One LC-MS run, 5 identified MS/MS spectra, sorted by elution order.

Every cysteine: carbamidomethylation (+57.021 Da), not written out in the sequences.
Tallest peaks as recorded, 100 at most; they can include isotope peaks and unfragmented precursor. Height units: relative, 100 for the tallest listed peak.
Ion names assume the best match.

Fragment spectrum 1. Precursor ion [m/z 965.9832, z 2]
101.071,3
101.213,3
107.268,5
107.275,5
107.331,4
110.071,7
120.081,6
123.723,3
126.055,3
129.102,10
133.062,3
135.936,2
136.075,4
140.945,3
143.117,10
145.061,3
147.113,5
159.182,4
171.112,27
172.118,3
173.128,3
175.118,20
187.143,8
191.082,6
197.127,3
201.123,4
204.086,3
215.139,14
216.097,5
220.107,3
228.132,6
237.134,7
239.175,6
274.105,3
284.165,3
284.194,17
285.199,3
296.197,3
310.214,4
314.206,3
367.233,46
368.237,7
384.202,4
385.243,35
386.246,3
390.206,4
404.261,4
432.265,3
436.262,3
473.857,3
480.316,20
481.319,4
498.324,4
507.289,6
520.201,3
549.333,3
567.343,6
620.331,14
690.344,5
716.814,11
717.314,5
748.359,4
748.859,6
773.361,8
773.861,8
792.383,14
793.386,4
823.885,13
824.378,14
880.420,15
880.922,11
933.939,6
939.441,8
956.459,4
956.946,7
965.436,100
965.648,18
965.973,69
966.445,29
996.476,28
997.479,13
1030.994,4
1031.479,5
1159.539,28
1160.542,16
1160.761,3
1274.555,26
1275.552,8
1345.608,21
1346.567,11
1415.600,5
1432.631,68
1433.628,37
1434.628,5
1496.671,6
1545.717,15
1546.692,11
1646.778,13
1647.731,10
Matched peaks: 1432.631 y_13; 367.233 b_4-H2O; 1433.628 y_13+i; 385.243 b_4; 996.476 y_9; 1159.539 y_10; 171.112 b_2; 1274.555 y_11; 1345.608 y_12; 175.118 y_1; 480.316 b_5-H2O; 284.194 b_3; 1160.542 y_10+i; 880.420 y_16(2+); 1545.717 y_14; 215.139 internal IT; 792.383 y_7; 620.331 y_5; 823.885 y_15(2+); 997.479 y_9+i; 1646.778 y_15; 880.922 y_16(2+)+i; 716.814 y_13(2+); 143.117 a_2; 773.361 y_14(2+); 939.441 y_8; 187.143 internal IT-CO; 773.861 y_14(2+)+i; 1275.552 y_11+i; 368.237 b_4-H2O+i; 120.081 immonium F; 567.343 b_6-H2O; 717.314 y_13(2+)+i; 1434.628 y_13+2i; 1415.600 y_13-NH3; 404.261 y_3; 136.075 immonium Y; 793.386 y_7+i; 201.123 internal IS; 956.459 parent-H2O(2+); 481.319 b_5-H2O+i; 498.324 b_5; 296.197 internal VIT-H2O; 197.127 internal IT-H2O; 386.246 b_4+i; 285.199 b_3+i; 172.118 b_2+i; 173.128 internal IS-CO; 314.206 internal VIT
Suggested sequence: AVITISADYGFGDSETKR selected as M+1 - 0.99

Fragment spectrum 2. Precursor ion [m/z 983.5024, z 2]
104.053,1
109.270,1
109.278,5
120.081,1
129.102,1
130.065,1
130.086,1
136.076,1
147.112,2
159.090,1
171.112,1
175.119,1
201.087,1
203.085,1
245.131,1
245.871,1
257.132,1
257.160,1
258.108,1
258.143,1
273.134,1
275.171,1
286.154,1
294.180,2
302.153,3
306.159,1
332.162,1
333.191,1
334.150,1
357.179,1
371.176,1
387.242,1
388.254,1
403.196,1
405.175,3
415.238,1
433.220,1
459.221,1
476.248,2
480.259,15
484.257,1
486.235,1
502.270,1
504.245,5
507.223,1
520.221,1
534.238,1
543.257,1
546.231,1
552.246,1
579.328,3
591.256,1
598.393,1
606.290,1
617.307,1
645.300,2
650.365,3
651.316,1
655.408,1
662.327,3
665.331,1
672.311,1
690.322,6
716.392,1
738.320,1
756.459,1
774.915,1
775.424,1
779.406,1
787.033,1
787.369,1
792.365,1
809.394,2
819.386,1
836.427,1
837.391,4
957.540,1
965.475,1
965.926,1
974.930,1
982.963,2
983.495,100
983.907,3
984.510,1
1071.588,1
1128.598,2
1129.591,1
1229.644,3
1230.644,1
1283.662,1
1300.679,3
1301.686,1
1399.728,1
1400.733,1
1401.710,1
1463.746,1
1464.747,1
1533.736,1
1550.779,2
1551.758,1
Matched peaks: 1229.644 y_12; 302.153 b_3; 1300.679 y_13; 1128.598 y_11; 147.112 y_1; 1550.779 y_15; 1230.644 y_12+i; 655.408 y_6; 275.171 y_2; 258.143 y_2-NH3; 1301.686 y_13+i; 171.112 b_2; 129.102 y_1-H2O; 1463.746 y_14; 104.053 immonium M; 388.254 y_3; 598.393 y_5; 957.540 y_9; 257.160 y_2-H2O; 136.076 immonium Y; 1464.747 y_14+i; 415.238 b_4; 130.086 y_1-NH3; 387.242 a_4; 332.162 internal MLS; 756.459 y_7; 1283.662 y_13-NH3; 665.331 b_6; 502.270 b_5; 484.257 b_5-H2O
Suggested sequence: VAMLSYATGNSNTGPLIQK selected as M+1 - 0.90

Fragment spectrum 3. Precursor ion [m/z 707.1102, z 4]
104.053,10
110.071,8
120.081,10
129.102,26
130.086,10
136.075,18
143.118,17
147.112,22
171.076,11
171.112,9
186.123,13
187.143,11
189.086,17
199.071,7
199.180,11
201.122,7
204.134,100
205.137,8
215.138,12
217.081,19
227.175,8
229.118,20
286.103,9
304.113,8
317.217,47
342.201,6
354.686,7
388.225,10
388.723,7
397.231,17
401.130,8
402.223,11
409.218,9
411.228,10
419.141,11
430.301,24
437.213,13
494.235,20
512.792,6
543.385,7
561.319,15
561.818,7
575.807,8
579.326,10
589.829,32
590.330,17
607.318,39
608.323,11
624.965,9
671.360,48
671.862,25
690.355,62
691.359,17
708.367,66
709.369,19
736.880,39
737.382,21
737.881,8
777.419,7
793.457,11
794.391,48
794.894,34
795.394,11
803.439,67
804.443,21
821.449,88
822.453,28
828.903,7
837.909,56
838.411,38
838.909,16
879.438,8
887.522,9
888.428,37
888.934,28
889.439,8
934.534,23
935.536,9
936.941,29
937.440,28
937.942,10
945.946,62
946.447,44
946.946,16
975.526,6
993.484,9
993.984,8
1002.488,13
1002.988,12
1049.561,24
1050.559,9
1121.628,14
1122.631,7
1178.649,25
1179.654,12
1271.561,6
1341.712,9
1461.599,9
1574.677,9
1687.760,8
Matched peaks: 204.134 y_2; 821.449 b_8; 803.439 b_8-H2O; 690.355 b_7-H2O; 945.946 y_17(2+); 837.909 y_15(2+); 794.391 y_14(2+); 671.360 y_12(2+); 317.217 y_3; 946.447 y_17(2+)+i; 736.880 y_13(2+); 607.318 b_6; 838.411 y_15(2+)+i; 888.428 y_16(2+); 794.894 y_14(2+)+i; 589.829 y_11(2+); 936.941 y_17-H2O(2+); 822.453 b_8+i; 888.934 y_16(2+)+i; 937.440 y_17-H2O(2+)+i; 129.102 y_1-H2O; 671.862 y_12(2+)+i; 1178.649 y_11; 1049.561 b_10; 430.301 y_4; 934.534 b_9; 147.112 y_1; 737.382 y_13(2+)+i; 804.443 b_8-H2O+i; 229.118 internal VE; 494.235 b_5; 217.081 internal DT; 136.075 immonium Y; 590.330 y_11(2+)+i; 189.086 internal TS; 143.118 a_2; 691.359 b_7-H2O+i; 946.946 y_17(2+)+2i; 838.909 y_15(2+)+2i; 561.319 y_10(2+); 1121.628 y_10; 186.123 y_2-H2O; 437.213 b_4; 1002.488 y_18(2+); 1002.988 y_18(2+)+i; 215.138 internal IT; 1179.654 y_11+i; 187.143 internal IT-CO; 795.394 y_14(2+)+2i; 793.457 a_8; 608.323 b_6+i; 419.141 internal DTSD; 402.223 b_8-H2O(2+); 171.076 internal TS-H2O; 199.180 internal LL-CO; 130.086 y_1-NH3; 579.326 a_6; 411.228 b_8(2+); 104.053 immonium M; 937.942 y_17-H2O(2+)+2i; 1050.559 b_10+i; 286.103 internal DTS-H2O; 409.218 a_4; 171.112 b_2; 1341.712 y_12; 935.536 b_9+i; 993.484 y_18-H2O(2+); 887.522 y_8; 110.071 immonium H; 304.113 internal DTS; 227.175 internal LL; 993.984 y_18-H2O(2+)+i; 575.807 b_11(2+); 889.439 y_16(2+)+2i; 737.881 y_13(2+)+2i; 205.137 y_2+i; 828.903 y_15-H2O(2+); 201.122 internal VE-CO; 1122.631 y_10+i; 354.686 b_7(2+); 199.071 internal DT-H2O; 561.818 y_10(2+)+i; 543.385 y_5; 342.201 internal LLD; 512.792 y_9(2+)
Suggested sequence: AVEHGITLLDTSDMYGPHTNEILIGK selected as M+1 - 0.99

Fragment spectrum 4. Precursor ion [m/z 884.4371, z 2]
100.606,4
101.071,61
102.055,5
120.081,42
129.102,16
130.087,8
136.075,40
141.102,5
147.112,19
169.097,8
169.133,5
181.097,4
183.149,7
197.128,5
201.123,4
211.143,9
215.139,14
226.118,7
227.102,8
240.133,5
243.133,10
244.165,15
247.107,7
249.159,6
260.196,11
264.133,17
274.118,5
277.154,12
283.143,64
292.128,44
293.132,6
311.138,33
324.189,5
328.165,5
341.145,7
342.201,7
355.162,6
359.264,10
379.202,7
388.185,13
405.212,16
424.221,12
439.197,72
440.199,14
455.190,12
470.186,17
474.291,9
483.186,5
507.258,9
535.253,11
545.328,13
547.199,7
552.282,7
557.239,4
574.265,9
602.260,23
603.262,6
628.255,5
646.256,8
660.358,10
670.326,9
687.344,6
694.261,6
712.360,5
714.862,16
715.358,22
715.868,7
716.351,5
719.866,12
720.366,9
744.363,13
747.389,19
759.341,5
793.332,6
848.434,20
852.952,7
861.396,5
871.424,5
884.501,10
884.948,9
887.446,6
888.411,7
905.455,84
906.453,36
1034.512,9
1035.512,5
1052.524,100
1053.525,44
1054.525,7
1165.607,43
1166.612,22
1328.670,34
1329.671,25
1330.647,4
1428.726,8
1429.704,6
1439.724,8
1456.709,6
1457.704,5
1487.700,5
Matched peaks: 1052.524 y_10; 905.455 y_9; 439.197 b_3; 283.143 a_2; 101.071 immonium Q; 292.128 internal YQ; 1053.525 y_10+i; 1165.607 y_11; 120.081 immonium F; 136.075 immonium Y; 906.453 y_9+i; 1328.670 y_12; 311.138 b_2; 1329.671 y_12+i; 602.260 b_4; 1166.612 y_11+i; 848.434 y_8; 747.389 y_7; 147.112 y_1; 264.133 internal YQ-CO; 129.102 y_1-H2O; 405.212 internal QYL; 440.199 b_3+i; 545.328 y_5; 719.866 y_13-H2O(2+); 424.221 internal YLF; 455.190 internal YQY; 277.154 internal YL; 260.196 y_2; 660.358 y_6; 359.264 y_3; 574.265 a_4; 474.291 y_4; 1034.512 y_10-H2O; 720.366 y_13-H2O(2+)+i; 130.087 y_1-NH3; 1054.525 y_10+2i; 552.282 internal QYLF; 293.132 internal YQ+i; 887.446 y_9-H2O; 603.262 b_4+i; 249.159 internal YL-CO; 1035.512 y_10-H2O+i
Suggested sequence: FYQYLFGTSDADVIK selected as M+1 - 0.99

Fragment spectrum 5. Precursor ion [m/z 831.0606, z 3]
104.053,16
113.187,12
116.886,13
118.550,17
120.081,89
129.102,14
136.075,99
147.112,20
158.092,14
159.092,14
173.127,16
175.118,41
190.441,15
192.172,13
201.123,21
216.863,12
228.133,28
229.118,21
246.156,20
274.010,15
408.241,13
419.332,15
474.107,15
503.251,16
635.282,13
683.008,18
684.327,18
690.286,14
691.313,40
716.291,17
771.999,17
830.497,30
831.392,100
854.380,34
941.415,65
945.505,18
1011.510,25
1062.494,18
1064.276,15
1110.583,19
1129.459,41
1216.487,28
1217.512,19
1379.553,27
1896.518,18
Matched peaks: 136.075 immonium Y; 941.415 y_8; 1129.459 y_10; 175.118 y_1; 691.313 y_6; 854.380 y_7; 228.133 internal VQ; 1216.487 y_11; 1379.553 y_12; 1011.510 b_10; 246.156 y_2; 1110.583 b_11; 503.251 y_4; 104.053 immonium M; 690.286 y_12(2+); 158.092 y_1-NH3; 159.092 immonium W
Suggested sequence: EAVQWGLVAGVYSGMSYGMQEAR selected as M+2 - 0.90

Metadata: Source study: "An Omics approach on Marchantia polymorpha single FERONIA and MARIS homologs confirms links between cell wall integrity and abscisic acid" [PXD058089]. The sample comes from Marchantia polymorpha. The sample: run type: fraction series; material: thallus with rhizoids; pooled conditions: Tak-1, Tak-2, Mpfer-1, Mpmri-1; extract: strong cation exchange fractionation; fraction: SCX fraction 8. Cleavage enzyme: trypsin. Instrument: Q Exactive Plus (fragmentation by HCD).